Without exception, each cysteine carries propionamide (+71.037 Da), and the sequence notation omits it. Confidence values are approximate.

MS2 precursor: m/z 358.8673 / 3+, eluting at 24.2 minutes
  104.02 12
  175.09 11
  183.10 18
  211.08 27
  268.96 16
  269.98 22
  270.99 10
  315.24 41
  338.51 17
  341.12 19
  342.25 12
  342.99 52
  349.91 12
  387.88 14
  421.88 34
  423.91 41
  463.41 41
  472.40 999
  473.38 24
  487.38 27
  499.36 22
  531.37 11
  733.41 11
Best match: MPLLSEKEK, 90%
Modified residues: none
Monoisotopic mass: 1073.5791 Da
Error: +0.9 ppm
Share of listed intensity explained: 78%
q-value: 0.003
Residues the ladder does not order: L4-K9
Fragment annotation: {"211.08": "b2-H2O", "315.24": "y8^3+", "423.91": "y7^2+", "463.41": "y8-H2O^2+", "472.40": "y8^2+", "733.41": "y6"}

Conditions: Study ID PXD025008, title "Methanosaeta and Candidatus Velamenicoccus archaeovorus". Sample details: run type: fraction series; organism: Methanosaeta and Candidatus Velamenicoccus archaeovorus (enrichment culture); material: cells; medium: methanogenic medium with limonene as carbon source; extract: 10 000 S pellet (10kS cells); fraction: gel slice 10. Cleavage enzyme: trypsin. Acquired on LTQ Orbitrap Velos with CID. MS2 resolution: low (0.5 m/z tolerance).